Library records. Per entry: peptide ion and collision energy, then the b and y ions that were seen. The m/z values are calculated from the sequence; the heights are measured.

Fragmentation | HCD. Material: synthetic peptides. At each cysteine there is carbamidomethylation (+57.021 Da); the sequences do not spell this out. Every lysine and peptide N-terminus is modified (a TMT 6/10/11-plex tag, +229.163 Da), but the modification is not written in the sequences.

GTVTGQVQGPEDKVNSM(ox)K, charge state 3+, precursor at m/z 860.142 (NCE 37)
287.192 22 b1
376.276 45 y1
388.239 50 b2
487.308 58 b3
523.311 2 y2
588.355 45 b4
590.860 25 y6++
610.343 8 y3
645.377 30 b5
648.373 5 y7++
724.386 10 y4
761.421 12 y9++
773.435 100 b6
789.932 10 y10++
823.455 10 y5
853.961 2 y11++
872.504 60 b7
878.486 32 b13++
903.495 2 y12++
928.020 22 b14++
985.041 15 b15++
1000.562 43 b8
1028.557 10 b16++
1046.559 2 y15++
1057.584 25 b9
1102.075 2 b17++
1283.679 8 b11
1398.706 27 b12

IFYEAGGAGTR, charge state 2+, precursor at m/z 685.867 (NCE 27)
175.119 35 y1
333.188 4 y3
343.254 100 b1
404.225 2 y4
461.247 3 y5
490.323 32 b2
518.268 9 y6
589.305 51 y7
653.386 15 b3
718.348 18 y8
782.429 35 b4
853.466 7 b5
881.411 22 y9
910.487 6 b6
967.509 9 b7
1028.480 58 y10
1038.546 12 b8
1095.567 5 b9
1196.615 6 b10

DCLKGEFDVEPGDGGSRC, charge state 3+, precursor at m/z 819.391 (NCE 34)
179.048 11 y1
335.150 3 y2
345.197 26 b1
403.167 6 y8++
422.182 2 y3
479.203 3 y4
488.289 12 b4++
505.228 12 b2
516.799 6 b5++
536.225 95 y5
581.321 25 b6++
618.312 6 b3
651.252 3 y6
654.855 6 b7++
708.273 5 y7
712.368 100 b8++
761.902 16 b9++
805.326 49 y8
826.424 31 b10++
874.950 1 b11++
919.931 2 y15++
934.368 6 y9
960.974 9 b13++
975.570 1 b4
976.473 3 y16++
1033.437 15 y10
1056.488 3 y17++
1061.512 1 b16++
1148.464 3 y11
1295.532 4 y12
1423.729 3 b8
1481.596 4 y14
1651.840 1 b10

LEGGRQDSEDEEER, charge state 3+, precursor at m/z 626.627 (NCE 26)
175.119 18 y1
304.162 51 y2
343.254 3 b1
371.724 11 b5++
433.204 8 y3
435.753 4 b6++
472.297 10 b2
493.267 56 b7++
529.318 1 b3
536.783 3 b8++
562.247 25 y4
586.340 3 b4
601.304 7 b9++
658.818 61 b10++
677.274 6 y5
703.793 18 y12++
723.339 19 b11++
768.314 5 y13++
787.860 100 b12++
806.316 3 y6
852.382 37 b13++
893.348 22 y7
1008.375 3 y8
1136.434 4 y9

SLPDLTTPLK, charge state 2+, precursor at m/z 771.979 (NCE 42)
317.202 100 b1
376.276 49 y1
430.286 57 b2
489.360 6 y2
527.339 1 b3
586.413 79 y3
642.366 47 b4
687.460 17 y4
755.450 9 b5
788.508 7 y5
856.498 9 b6
901.592 8 y6
957.545 6 b7
1016.619 2 y7
1113.672 10 y8

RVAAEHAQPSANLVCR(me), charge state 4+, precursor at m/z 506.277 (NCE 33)
189.135 5 y1
224.620 2 y3++
281.163 2 y4++
298.510 14 b6+++
322.189 5 b7+++
349.165 18 y2
364.875 59 b8+++
378.732 12 b5++
397.226 3 b9+++
426.237 7 b10+++
447.261 56 b6++
448.234 34 y3
449.916 2 b11+++
465.745 23 y8++
482.780 72 b7++
487.930 4 b12+++
525.625 2 b13+++
546.809 100 b8++
561.318 16 y4
638.852 5 b10++
674.370 5 b11++
675.361 24 y5
731.392 13 b12++
746.398 19 y6
756.457 4 b5
833.430 11 y7
893.515 1 b6
930.483 24 y8
964.553 2 b7